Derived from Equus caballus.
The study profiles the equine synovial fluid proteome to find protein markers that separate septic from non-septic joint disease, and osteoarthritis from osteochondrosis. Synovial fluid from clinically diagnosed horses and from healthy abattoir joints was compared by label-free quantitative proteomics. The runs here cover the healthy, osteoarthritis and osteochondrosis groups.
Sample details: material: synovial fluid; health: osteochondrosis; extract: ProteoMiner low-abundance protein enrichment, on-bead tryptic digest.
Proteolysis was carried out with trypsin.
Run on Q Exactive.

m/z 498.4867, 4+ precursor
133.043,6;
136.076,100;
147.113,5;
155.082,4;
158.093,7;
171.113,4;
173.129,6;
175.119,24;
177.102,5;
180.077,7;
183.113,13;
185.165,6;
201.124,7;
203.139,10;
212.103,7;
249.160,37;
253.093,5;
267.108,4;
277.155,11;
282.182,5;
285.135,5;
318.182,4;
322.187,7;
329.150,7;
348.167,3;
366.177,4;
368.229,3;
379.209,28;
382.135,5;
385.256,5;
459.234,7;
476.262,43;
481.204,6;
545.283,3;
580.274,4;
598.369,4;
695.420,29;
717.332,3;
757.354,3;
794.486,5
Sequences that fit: {"YLVDHEVHFTC[Carbamidomethyl]NPGFR": "90%"}
Elemental formula: C90H127N25O25S; Theoretical neutral mass: 1989.9156 Da; Error: +1.1 ppm; Explained intensity: 70%; Taxon: Equus caballus; Observed mass: 1989.918 Da; Residues whose order the peaks leave open: Y1-L2, V3-E6, V7-N12
Assigned peaks:
136.076,immonium Y
476.262,y4
249.160,a2
379.209,y3
175.119,y1
277.155,b2
322.187,y2
459.234,y4-NH3
158.093,y1-NH3
212.103,internal-NP
481.204,internal-VDHE
133.043,immonium C(cam)
253.093,internal-DH
285.135,internal-HF
382.135,internal-DHE
366.177,internal-HEV
155.082,internal-PG
267.108,internal-HE
348.167,internal-HEV-H2O
757.354,b6
Looks chimeric with: VTVPNVPIR (2+), giving b2 201.124, y3 385.256, y5 598.369, y6 695.420, y7 794.486